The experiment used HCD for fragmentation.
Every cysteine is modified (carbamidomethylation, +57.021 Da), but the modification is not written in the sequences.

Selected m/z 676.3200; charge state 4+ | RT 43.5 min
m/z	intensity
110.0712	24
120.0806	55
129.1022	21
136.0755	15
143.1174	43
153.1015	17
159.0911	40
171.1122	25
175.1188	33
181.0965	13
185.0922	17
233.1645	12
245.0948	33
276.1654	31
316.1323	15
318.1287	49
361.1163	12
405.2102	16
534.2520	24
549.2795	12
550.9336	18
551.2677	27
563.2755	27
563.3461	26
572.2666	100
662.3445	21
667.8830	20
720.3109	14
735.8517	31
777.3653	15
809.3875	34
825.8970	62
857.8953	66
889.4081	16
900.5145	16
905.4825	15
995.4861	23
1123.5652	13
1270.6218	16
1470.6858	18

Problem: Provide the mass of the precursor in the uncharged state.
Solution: In daltons, 2701.251, from (m/z − 1.00728) × 4.

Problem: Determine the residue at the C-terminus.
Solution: R (arginine).

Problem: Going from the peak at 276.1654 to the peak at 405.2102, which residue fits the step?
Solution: The match is glutamate (E): gap 129.0448, residue mass 129.0426.

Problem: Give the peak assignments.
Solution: 175.1188 -> y1 +R, 276.1654 -> y2 +T, 405.2102 -> y3 +E, 534.2520 -> y4 +E, 662.3445 -> y5 +K, 995.4861 -> y7 +WF, 1123.5652 -> y8 +Q, 1270.6218 -> y9 +F, 1470.6858 -> y11 +AE, 735.8517 -> y11²⁺, 857.8953 -> y13²⁺ +PM(ox), 572.2666 -> y13³⁺, 171.1122 -> b2 +GI, 889.4081 -> b9, 825.8970 -> y13-CH4SO²⁺, 153.1015 -> b2-H2O, 143.1174 -> a2, 245.0948 -> int. PM(ox), 316.1323 -> int. PM(ox)A, 361.1163 -> int. CEA, 120.0806 -> immonium F, 159.0911 -> immonium W

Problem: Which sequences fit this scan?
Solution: GILSCEASAVPM(ox)AEFQWFKEETR
Posterior probability: 0.99

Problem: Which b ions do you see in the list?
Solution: b2 and b9.

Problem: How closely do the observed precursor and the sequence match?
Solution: Expected m/z 676.3202; deviation -0.3 ppm.

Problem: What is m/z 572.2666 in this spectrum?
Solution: The peak at m/z 572.2666 is y13³⁺: the last 13 residues (PMAEFQWFKEETR), charge 3+.